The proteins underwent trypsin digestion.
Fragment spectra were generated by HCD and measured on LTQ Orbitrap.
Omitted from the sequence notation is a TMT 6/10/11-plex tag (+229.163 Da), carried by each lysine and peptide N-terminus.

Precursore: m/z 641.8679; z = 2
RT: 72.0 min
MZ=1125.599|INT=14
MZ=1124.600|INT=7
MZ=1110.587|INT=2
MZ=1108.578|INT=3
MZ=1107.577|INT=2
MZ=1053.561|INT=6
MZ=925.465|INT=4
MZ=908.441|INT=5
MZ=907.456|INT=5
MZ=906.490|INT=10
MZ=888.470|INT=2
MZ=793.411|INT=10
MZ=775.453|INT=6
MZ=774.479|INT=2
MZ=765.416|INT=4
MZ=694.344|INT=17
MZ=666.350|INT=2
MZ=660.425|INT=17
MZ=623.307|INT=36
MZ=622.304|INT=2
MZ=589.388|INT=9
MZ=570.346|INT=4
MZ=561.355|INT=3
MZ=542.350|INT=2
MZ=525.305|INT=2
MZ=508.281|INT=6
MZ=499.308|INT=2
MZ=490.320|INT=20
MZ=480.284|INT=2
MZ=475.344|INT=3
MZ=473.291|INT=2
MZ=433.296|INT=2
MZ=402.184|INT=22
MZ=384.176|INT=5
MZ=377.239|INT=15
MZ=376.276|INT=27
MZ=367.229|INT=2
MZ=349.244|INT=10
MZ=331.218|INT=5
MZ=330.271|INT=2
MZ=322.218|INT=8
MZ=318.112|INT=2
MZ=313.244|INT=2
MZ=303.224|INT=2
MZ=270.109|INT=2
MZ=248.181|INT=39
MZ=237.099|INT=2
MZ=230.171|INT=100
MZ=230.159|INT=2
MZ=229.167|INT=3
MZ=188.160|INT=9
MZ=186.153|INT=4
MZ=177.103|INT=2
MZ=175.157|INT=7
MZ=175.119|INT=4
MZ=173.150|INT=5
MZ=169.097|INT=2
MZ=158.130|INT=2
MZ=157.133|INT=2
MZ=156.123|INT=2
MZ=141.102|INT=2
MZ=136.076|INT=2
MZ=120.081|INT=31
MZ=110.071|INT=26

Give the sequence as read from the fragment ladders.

A neutral mass of 1281.721 Da follows from the precursor at m/z 641.8679 with charge 2+.

y-ion series, C-terminus onward, starting at 19.018 (water plus a proton):
y1 376.276: +357.258 = K(+229.16)
y2 490.320: +114.044 = N
y3 589.388: +99.068 = V
y4 660.425: +71.037 = A
y5 775.453: +115.028 = D
y6 906.490: +131.037 = M
Subtracting the last y ion from MH+: 376.24 = F with the terminal +229.16

b ladder (N-terminus first), start = proton (1.007):
b1 377.239: +376.232 = F with the terminal +229.16
b2 508.281: +131.042 = M
b3 623.307: +115.026 = D
b4 694.344: +71.037 = A
b5 793.411: +99.067 = V
b6 907.456: +114.045 = N
The gap from the last b ion to the whole peptide (MH+, less water) is 357.26, which corresponds to K(+229.16)

Assigned peptide FMDAVNK, theoretical mass 1281.716 Da.

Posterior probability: 0.99
Fragment matches: 230.171 -> cleaved tag, 623.307 -> b3, 120.081 -> imm F, 376.276 -> y1, 490.320 -> y2, 660.425 -> y4, 694.344 -> b4, 377.239 -> b1, 349.244 -> a1, 906.490 -> y6, 793.411 -> b5, 589.388 -> y3, 508.281 -> b2, 775.453 -> y5, 907.456 -> b6, 765.416 -> a5, 480.284 -> a2, 473.291 -> y2-NH3, 666.350 -> a4, 318.112 -> internal MDA